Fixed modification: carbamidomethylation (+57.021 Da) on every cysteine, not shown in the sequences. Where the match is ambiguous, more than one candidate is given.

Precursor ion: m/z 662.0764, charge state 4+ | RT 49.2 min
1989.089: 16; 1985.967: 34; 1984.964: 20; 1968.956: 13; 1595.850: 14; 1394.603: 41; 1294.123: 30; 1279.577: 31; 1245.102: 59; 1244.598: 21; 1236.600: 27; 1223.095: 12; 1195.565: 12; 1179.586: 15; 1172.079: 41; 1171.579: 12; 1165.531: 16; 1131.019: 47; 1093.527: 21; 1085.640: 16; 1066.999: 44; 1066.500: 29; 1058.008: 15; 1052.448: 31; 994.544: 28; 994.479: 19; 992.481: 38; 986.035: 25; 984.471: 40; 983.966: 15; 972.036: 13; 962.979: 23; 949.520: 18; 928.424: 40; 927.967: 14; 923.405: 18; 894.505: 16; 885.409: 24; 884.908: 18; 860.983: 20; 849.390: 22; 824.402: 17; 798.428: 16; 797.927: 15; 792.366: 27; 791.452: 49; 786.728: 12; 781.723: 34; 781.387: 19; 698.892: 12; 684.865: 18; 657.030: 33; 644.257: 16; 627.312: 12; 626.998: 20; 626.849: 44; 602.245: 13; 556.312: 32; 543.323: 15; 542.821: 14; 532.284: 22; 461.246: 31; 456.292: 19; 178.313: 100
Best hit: ASERAEMMELNDRFASYIEKVR
Confidence: 0.99
Calculated monoisotopic mass: 2644.2738 Da | Intensity explained: 57% | Backbone bonds with an ion: 16 of 21 | Species: Homo sapiens
Annotated peaks: y(7) at 894.505 | y(19)++ at 1179.586 | y(19)+++ at 786.728 | z(6) at 791.452 | z(8) at 949.520 | z(10)++ at 626.849 | z(13)++ at 797.927 | z(15)++ at 927.967 | z(16) at 1985.967 | z(17)++ at 1058.008 | z(18)++ at 1093.527 | z(19)++ at 1171.579 | z(19)+++ at 781.387 | b(21)+++ at 824.402 | c(4) at 461.246 | c(5) at 532.284 | c(7) at 792.366 | c(8) at 923.405 | c(9) at 1052.448 | c(10) at 1165.531 | c(11) at 1279.577 | c(12) at 1394.603 | c(14)++ at 849.390 | c(15)++ at 884.908 | c(16)++ at 928.424 | c(18)++ at 1066.500 | c(19)++ at 1131.019 | c(21)++ at 1244.598 | y(16)-NH3 at 1984.964 | z(13)+H at 1595.850 | z(19)+++ 13C at 781.723 | z(13)++ 13C at 798.428 | c(15)++ 13C at 885.409 | c(18)++ 13C at 1066.999 | c(21)++ 13C at 1245.102

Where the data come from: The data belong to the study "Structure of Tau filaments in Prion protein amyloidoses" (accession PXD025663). Species of origin: Homo sapiens. Conditions of this sample: material: frontal cortex; clinical group: Alzheimer disease; extract: sarkosyl-insoluble Tau fraction. Digestion: trypsin. Mass spectrometer Orbitrap Fusion Lumos, fragmentation EThcD.